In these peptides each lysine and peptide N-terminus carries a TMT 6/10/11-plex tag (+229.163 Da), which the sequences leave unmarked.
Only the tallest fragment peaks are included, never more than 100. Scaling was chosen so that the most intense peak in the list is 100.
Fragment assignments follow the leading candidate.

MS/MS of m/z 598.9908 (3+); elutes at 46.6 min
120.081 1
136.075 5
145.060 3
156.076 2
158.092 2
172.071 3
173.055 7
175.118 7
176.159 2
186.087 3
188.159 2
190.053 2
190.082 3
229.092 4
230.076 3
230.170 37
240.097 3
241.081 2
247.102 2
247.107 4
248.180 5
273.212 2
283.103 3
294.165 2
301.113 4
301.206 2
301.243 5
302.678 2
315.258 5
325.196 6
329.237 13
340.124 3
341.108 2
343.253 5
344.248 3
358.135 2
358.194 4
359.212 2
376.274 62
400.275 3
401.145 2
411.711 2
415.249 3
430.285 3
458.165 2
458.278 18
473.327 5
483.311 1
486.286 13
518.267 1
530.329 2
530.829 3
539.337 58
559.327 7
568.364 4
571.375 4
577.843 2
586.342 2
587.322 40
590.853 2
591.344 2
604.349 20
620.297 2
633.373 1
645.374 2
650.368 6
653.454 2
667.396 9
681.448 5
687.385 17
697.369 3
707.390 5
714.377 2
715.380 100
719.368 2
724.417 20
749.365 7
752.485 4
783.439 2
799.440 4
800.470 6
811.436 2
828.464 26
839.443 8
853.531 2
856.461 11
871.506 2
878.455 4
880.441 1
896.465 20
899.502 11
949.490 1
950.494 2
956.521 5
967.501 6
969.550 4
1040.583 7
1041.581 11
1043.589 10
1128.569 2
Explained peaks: y1+ at 376.274; y2+ at 539.337; y3+ at 667.396; y4+ at 724.417; y5+ at 839.443; y6+ at 896.465; y7+ at 967.501; b1+ at 329.237; b2+ at 458.278; b3+ at 587.322; b4+ at 715.380; b5+ at 828.464; b6+ at 899.502; b7+ at 956.521; b9+ at 1128.569; y3-NH3+ at 650.368; y4-NH3+ at 707.390; y5-NH3++ at 411.711; y6-H2O+ at 878.455; y7-H2O+ at 949.490; b4-H2O+ at 697.369; b5-NH3+ at 811.436; a1+ at 301.243; a2+ at 430.285; a3+ at 559.327; a4+ at 687.385; a5+ at 800.470; a6+ at 871.506; internal GD-CO at 145.060; internal GQ-CO at 158.092; internal GD at 173.055; internal GQ at 186.087; internal GDG at 230.076; internal DGQ at 301.113; internal GDGQ at 358.135; Y immonium at 136.075; tag ion at 230.170; y7-H2O+ isotope at 950.494
First choice: VEEQLAGDGQYK, probability 0.99
PTMs: only the fixed ones | Precursor error: -3.3 ppm | Backbone bonds with an ion: 11 of 11 | Protein match: Glycine--tRNA ligase (GlyRS, Q9VUK8)

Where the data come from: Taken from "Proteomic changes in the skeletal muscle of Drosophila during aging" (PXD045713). Material from Drosophila melanogaster was analysed. The sample: run type: fraction series; strain: w1118; material: thorax (skeletal muscle), male; mixed conditions: age 1 week and 8 weeks; fraction: 3. Enzyme: trypsin. The fragmentation method was HCD, and the measurements were made on Orbitrap Fusion.